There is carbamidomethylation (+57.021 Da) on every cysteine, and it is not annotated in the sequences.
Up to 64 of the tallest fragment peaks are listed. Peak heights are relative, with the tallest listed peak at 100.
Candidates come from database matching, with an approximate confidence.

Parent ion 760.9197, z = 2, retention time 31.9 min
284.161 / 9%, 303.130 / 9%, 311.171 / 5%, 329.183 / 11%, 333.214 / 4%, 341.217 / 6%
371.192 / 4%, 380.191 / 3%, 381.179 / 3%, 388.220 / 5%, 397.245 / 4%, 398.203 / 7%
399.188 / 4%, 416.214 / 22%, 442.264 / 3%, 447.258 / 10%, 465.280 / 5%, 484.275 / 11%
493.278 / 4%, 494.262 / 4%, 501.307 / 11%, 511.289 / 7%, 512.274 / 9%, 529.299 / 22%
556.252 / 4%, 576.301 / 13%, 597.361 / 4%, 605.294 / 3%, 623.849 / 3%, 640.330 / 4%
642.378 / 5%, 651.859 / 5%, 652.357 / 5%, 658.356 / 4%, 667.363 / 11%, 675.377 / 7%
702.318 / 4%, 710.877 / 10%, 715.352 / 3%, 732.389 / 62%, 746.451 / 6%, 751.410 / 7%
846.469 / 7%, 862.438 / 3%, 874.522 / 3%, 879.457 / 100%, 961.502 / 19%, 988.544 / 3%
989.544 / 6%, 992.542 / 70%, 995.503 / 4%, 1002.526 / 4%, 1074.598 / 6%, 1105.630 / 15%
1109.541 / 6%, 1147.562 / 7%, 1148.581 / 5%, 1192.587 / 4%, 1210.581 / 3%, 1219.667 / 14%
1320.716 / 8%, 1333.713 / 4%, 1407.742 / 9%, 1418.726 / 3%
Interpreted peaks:
m/z 333.214: y3 +SVK
m/z 447.258: y4 +N
m/z 576.301: y5 +E
m/z 675.377: y6 +V
m/z 732.389: y7 +G
m/z 879.457: y8 +F
m/z 992.542: y9 +L
m/z 1105.630: y10 +L
m/z 1219.667: y11 +N
m/z 1320.716: y12 +T
m/z 1407.742: y13 +S
m/z 416.214: b4
m/z 529.299: b5 +L
m/z 642.378: b6 +L
m/z 846.469: b8 +FG
m/z 1074.598: b10 +VE
m/z 862.438: y8-NH3
m/z 651.859: y12-H2O^2
m/z 652.357: y12-NH3^2
m/z 284.161: b3-H2O
m/z 398.203: b4-H2O
m/z 399.188: b4-NH3
m/z 511.289: b5-H2O
m/z 512.274: b5-NH3
m/z 388.220: a4
m/z 501.307: a5
m/z 303.130: internal STN
m/z 311.171: internal TNL-H2O
m/z 329.183: internal TNL
m/z 341.217: internal NLL
m/z 442.264: internal TNLL
Proposed peptide: ISTNLLFGVENSVK
Match confidence: confident, 99%
Other candidates: none
Modifications: none | Elemental formula: C68H113N17O22 | Mass error: +0.2 ppm | Share of listed intensity explained: 73% | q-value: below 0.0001 | Species: Myxococcus xanthus | Measured neutral mass: 1519.825 Da

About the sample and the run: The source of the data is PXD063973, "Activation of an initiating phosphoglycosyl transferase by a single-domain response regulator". The sample was taken from Myxococcus xanthus DK 1622. The sample: strain: DK1622 background; material: cells. The digestion used trypsin. Spectra from Orbitrap Exploris 480, fragmentation method HCD.